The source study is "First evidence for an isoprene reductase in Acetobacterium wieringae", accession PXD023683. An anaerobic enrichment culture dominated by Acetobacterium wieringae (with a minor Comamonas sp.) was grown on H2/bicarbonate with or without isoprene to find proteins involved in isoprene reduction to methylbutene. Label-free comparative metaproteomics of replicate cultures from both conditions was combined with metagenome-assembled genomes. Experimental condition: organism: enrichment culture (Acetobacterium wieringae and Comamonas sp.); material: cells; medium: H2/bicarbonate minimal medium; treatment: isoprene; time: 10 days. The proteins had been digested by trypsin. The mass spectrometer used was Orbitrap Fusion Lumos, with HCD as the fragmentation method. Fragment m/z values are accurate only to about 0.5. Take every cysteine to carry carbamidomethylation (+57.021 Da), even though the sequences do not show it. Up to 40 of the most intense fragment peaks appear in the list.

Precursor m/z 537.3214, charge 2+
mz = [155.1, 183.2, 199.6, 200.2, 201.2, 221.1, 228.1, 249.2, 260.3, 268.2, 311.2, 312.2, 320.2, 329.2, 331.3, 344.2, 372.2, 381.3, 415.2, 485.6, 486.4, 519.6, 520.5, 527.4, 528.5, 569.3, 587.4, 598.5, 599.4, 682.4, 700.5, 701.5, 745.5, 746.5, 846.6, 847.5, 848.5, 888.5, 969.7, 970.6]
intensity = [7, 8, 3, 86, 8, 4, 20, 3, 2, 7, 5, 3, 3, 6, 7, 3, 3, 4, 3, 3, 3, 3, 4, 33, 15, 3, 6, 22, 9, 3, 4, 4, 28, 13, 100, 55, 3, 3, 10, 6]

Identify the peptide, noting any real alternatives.
#1 NITFAPVALK [99%]

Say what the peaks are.
* 846.6 = y8
* 200.2 = a2
* 847.5 = y8+i
* 527.4 = y5
* 745.5 = y7
* 598.5 = y6
* 228.1 = b2
* 746.5 = y7+i
* 599.4 = y6+i
* 331.3 = y3
* 329.2 = b3
* 311.2 = b3-18
* 260.3 = y2

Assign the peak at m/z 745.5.
At m/z 745.5: y7, corresponding to the last 7 residues (FAPVALK), charge 1+.